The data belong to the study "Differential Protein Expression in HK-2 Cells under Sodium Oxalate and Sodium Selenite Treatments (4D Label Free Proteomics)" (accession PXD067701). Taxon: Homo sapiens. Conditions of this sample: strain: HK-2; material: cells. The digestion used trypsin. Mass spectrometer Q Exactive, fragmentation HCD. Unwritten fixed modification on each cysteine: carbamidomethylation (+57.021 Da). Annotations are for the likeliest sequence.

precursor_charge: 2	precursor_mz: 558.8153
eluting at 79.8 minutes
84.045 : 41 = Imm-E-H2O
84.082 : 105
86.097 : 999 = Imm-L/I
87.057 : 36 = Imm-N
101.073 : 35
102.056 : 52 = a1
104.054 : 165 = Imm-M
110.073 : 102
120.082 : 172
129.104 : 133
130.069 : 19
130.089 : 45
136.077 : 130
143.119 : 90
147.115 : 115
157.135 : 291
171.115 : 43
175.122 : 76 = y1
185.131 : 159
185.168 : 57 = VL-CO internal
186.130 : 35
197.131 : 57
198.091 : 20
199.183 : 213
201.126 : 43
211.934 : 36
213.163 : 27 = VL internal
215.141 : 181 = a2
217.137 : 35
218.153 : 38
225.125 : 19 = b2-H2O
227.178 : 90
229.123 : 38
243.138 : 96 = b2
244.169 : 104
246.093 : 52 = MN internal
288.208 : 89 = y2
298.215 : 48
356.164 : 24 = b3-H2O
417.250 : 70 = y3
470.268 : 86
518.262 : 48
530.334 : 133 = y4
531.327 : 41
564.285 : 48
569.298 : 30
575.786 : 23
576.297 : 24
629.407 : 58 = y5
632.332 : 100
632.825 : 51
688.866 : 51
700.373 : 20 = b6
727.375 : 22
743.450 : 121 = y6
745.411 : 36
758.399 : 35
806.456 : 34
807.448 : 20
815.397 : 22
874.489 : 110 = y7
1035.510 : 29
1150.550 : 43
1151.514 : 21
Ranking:
* ELMNVLELR (prob. 99%)
Cleavages seen: 7 of 8; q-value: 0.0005; Neutral mass: 1115.616 Da; Residues the ladder does not order: E1-L2